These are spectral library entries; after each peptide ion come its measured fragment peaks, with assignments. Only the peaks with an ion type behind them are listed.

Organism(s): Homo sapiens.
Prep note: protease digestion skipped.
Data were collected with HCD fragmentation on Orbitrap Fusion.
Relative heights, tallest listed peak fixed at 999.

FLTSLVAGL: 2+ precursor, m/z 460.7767
86.096|999 <imm. L/I>
101.070|21 <int AG-CO>
120.081|363 <imm. F>
129.066|93 <int AG>
132.102|628 <y1>
171.113|101 <y2-H2O>
173.128|25 <int SL-CO>
185.164|34 <int LV-CO>
189.123|742 <y2>
201.123|65 <int SL>
213.160|31 <int LV>
215.139|31 <int LT>
233.165|197 <a2>
242.150|23 <y3-H2O>
260.161|364 <y3>
261.160|113 <b2>
284.161|117 <int LTS-H2O>
302.172|48 <int LTS>
344.198|55 <b3-H2O>
359.230|62 <y4>
362.208|26 <b3>
401.241|35 <int TSLV>
431.230|54 <b4-H2O>
449.240|34 <b4>
534.329|54 <a5>
544.315|88 <b5-H2O>
562.325|121 <b5>
643.384|119 <b6-H2O>
660.392|26 <y7>
661.394|196 <b6>
714.421|79 <b7-H2O>
732.430|103 <b7>
771.442|90 <b8-H2O>
789.453|146 <b8>
How sure: near certain, 99%

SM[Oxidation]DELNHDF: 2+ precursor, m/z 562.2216
84.044|49 <imm. E-H2O>
86.096|353 <imm. L/I>
87.055|76 <imm. N>
102.055|45 <imm. E>
110.071|887 <imm. H>
120.081|211 <imm. F>
166.086|117 <y1>
171.076|403 <b2-CH4SO>
217.082|47 <int DE-CO>
224.114|48 <int NH-CO>
235.075|377 <b2>
245.077|121 <int DE>
252.109|144 <int NH>
253.093|214 <int HD>
263.070|47 <int M[Oxidation]D>
281.113|104 <y2>
286.103|122 <b3-CH4SO>
350.103|166 <b3>
358.160|31 <int DEL>
365.193|40 <int LNH>
367.135|90 <int NHD>
415.145|56 <b4-CH4SO>
418.172|305 <y3>
451.149|31 <a4>
461.134|37 <b4-H2O>
479.144|126 <b4>
479.682|165 <b8++>
480.219|42 <int LNHD>
515.188|73 <y4-NH3>
518.705|71 <y8++>
530.222|287 <precursor-CH4SO++>
532.215|247 <y4>
553.216|174 <precursor-H2O++>
574.222|49 <b5-H2O>
592.232|75 <b5>
628.272|57 <y5-NH3>
642.273|36 <b6-CH4SO>
645.299|242 <y5>
706.272|44 <b6>
756.330|64 <y6-H2O>
774.339|161 <y6>
843.332|41 <b7>
871.354|70 <y7-H2O>
872.341|139 <y7-NH3>
889.367|999 <y7>
958.356|46 <b8>
How sure: near certain, 99%